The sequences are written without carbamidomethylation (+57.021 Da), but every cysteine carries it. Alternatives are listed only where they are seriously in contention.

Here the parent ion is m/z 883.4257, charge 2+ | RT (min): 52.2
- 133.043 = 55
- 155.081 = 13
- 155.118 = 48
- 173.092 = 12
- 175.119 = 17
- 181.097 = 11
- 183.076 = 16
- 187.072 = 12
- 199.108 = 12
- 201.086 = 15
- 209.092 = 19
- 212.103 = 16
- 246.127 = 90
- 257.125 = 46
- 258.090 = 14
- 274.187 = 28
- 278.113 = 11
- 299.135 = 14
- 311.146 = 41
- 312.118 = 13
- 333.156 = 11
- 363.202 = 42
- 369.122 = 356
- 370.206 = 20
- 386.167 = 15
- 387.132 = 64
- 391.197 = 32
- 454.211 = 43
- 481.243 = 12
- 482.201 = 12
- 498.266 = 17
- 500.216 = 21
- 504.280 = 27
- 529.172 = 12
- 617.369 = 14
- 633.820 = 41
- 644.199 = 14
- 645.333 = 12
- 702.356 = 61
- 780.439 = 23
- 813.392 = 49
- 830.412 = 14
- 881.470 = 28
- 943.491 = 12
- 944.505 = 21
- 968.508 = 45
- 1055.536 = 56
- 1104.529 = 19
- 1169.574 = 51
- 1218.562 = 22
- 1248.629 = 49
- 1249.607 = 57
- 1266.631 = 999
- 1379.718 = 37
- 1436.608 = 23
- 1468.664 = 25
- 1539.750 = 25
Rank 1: EPCIPNSSTYITEVR, 0.99
Mods: only the fixed ones
Elemental formula: C75H120N20O27S
Mass error: +0.9 ppm
Cleavages seen: 12 of 14
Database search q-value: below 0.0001
Protein match: Monooxygenase (SMACR_00546, A0A8S9A5L4)
Protein positions: 442-456
Species: Sordaria macrospora
Measured neutral mass: 1764.837 Da
Labelled peaks:
175.12: y1+
274.19: y2+
504.28: y4+
617.37: y5+
780.44: y6+
881.47: y7+
968.51: y8+
1055.54: y9+
1169.57: y10+
1266.63: y11+
633.82: y11++
1379.72: y12+
1539.75: y13+
387.13: b3+
500.22: b4+
1248.63: y11-H2O+
1249.61: y11-NH3+
209.09: b2-H2O+
369.12: b3-H2O+
482.20: b4-H2O+
199.11: a2+
212.10: internal-PN
258.09: internal-PC
299.14: internal-PNS
386.17: internal-PNSS
133.04: Imm-C(cam)

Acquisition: The sample was taken from Sordaria macrospora. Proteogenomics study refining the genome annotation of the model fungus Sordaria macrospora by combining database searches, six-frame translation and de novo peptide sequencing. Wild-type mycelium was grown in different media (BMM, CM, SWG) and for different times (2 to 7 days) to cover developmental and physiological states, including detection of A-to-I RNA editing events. Sample details: strain: R19027 (wild type); genotype: wild type; genome: PRJNA391581; material: mycelium; time: 7 days; medium: BMM liquid medium; method: trypsin digestion, pH 8. The digest was prepared with trypsin.